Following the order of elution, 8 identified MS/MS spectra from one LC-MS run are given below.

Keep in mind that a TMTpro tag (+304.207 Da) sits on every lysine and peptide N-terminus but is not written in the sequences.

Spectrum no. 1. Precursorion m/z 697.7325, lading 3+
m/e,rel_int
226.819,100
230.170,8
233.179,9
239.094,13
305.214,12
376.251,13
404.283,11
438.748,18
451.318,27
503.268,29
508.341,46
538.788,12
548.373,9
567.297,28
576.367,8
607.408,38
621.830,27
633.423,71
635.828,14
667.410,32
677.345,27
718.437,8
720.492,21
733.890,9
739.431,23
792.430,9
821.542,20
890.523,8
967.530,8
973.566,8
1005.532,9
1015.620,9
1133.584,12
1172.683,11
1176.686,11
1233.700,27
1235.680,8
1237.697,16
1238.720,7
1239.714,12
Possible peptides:
- VTAYHEAGHTLVGK [almost certain, 99%]
Annotated peaks:
mz,ion
451.318,y1
508.341,y2
607.408,y3
720.492,y4
821.542,y5
1015.620,y7
404.283,b1
576.367,b3
739.431,b4
438.748,b5^2+
1005.532,b6
503.268,b6^2+
538.788,b7^2+
1133.584,b8
567.297,b8^2+
635.828,b9^2+
792.430,b12^2+
677.345,b10-H2O^2+
733.890,b11-H2O^2+
548.373,a3
305.214,whole tag

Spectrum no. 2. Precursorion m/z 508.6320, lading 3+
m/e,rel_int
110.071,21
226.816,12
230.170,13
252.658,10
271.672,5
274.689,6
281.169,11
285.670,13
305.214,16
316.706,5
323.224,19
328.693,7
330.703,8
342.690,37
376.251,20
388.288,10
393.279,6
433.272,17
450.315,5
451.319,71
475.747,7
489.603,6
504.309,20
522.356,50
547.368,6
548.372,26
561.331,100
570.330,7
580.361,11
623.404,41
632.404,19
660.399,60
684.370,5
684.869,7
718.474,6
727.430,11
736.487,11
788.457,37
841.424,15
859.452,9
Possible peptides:
- QHNLFEK [almost certain, 99%]
Annotated peaks:
mz,ion
451.319,y1
580.361,y2
727.430,y3
433.272,b1
570.330,b2
285.670,b2^2+
684.370,b3
342.690,b3^2+
110.071,imm H
305.214,whole tag
Likely interfering peptide: AQGVQLTAK/3 at m/z 508.65, with b2 504.309, y2 522.356, b3 561.331, y3 623.404, b4 660.399, y4 736.487, b5 788.457

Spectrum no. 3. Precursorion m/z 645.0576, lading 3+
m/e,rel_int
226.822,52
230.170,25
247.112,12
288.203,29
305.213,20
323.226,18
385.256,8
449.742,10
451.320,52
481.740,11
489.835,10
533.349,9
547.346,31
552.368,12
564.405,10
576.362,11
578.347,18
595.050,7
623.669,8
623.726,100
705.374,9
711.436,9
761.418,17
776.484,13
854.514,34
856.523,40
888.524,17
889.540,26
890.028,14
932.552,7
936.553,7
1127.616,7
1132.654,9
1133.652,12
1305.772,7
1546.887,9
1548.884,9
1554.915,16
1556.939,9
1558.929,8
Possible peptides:
- KAGIDM[+15.9949]ELK [highly likely, 90%]
Annotated peaks:
mz,ion
451.320,y1
564.405,y2
489.835,b4^2+
547.346,b5^2+
776.484,y4-CH4SO
1132.654,y8-CH4SO
1305.772,b7-CH4SO
623.726,precursor-CH4SO^3+
305.213,whole tag
1133.652,y8-CH4SO isotope

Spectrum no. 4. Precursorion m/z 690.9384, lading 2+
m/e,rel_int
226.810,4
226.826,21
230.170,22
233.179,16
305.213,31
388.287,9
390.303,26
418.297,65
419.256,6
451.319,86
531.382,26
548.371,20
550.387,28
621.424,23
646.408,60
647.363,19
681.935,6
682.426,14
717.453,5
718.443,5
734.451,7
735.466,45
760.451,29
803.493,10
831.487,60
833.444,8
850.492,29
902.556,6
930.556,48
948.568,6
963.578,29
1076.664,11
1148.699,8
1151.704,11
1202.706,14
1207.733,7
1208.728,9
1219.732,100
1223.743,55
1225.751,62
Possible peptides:
- LLDNAVK [almost certain, 99%]
Annotated peaks:
mz,ion
451.319,y1
550.387,y2
621.424,y3
735.466,y4
850.492,y5
963.578,y6
418.297,b1
531.382,b2
646.408,b3
760.451,b4
831.487,b5
930.556,b6
717.453,y4-H2O
718.443,y4-NH3
390.303,a1
803.493,a5
902.556,a6
681.935,precursor-H2O^2+
682.426,precursor-NH3^2+
305.213,whole tag

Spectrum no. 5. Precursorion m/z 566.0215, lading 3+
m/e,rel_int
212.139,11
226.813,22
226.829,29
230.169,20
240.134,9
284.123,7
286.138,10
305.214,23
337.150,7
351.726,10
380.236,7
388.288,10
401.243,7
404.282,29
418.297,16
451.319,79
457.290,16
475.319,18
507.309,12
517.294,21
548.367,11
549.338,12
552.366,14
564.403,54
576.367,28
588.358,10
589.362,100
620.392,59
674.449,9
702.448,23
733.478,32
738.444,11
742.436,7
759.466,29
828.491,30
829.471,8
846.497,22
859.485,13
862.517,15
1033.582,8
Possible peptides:
- TTLIENGVLK [almost certain, 99%]
Annotated peaks:
mz,ion
451.319,y1
564.403,y2
507.309,b2
620.392,b3
733.478,b4
862.517,b5
1033.582,b7
305.214,whole tag

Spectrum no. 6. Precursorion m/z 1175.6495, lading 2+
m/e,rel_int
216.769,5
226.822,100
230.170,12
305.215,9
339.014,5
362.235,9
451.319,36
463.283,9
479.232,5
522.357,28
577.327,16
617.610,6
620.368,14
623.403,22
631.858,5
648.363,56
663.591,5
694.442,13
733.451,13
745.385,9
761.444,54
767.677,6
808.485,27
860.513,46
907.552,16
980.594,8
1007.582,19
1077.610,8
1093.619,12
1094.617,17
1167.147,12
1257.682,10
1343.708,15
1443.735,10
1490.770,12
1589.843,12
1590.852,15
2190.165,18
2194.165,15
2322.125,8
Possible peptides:
- GTNAIVFSYGEVNATAK [almost certain, 99%]
Annotated peaks:
mz,ion
451.319,y1
522.357,y2
623.403,y3
694.442,y4
808.485,y5
907.552,y6
1093.619,y8
1343.708,y10
1490.770,y11
1589.843,y12
362.235,b1
463.283,b2
577.327,b3
648.363,b4
761.444,b5
860.513,b6
1007.582,b7
1094.617,b8
1257.682,b9
1443.735,b11
620.368,a4
733.451,a5
1167.147,precursor-NH3^2+
305.215,whole tag
1590.852,y12 isotope

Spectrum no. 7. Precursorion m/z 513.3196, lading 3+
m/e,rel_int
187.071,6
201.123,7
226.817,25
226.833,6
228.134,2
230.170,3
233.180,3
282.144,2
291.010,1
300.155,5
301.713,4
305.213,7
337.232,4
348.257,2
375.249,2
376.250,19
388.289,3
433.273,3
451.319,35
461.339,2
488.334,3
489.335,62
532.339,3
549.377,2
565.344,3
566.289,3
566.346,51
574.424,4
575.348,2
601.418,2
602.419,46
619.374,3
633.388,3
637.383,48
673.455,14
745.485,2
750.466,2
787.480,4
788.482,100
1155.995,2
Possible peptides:
- ALLADIADK [almost certain, 99%]
Annotated peaks:
mz,ion
451.319,y1
566.346,y2
637.383,y3
750.466,y4
376.250,b1
489.335,b2
602.419,b3
673.455,b4
788.482,b5
619.374,y3-H2O
348.257,a1
461.339,a2
574.424,a3
187.071,internal AD
300.155,internal LAD
305.213,whole tag

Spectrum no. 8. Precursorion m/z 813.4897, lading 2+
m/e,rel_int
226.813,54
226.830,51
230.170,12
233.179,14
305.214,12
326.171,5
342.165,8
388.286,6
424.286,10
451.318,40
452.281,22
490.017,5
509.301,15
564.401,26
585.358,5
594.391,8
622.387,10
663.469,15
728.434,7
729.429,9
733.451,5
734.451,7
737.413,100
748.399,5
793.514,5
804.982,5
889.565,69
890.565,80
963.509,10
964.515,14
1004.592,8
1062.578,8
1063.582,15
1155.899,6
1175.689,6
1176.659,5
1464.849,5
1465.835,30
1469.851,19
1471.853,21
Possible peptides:
- FGLDPEVLK [almost certain, 99%]
Annotated peaks:
mz,ion
451.318,y1
564.401,y2
663.469,y3
889.565,y5
1004.592,y6
452.281,b1
509.301,b2
622.387,b3
737.413,b4
963.509,b6
1062.578,b7
424.286,a1
594.391,a3
804.982,precursor-NH3^2+
326.171,internal LDP
305.214,whole tag

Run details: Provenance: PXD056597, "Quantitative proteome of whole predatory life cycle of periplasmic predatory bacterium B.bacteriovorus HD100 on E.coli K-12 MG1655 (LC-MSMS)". Sample species: Bdellovibrio bacteriovorus HD100. Sample conditions: strain: HD100 and K-12 MG1655; material: cell pellet; genotype: wild type; medium: Ca/HEPES buffer. The proteins had been digested by trypsin. Instrument: Orbitrap Fusion Lumos.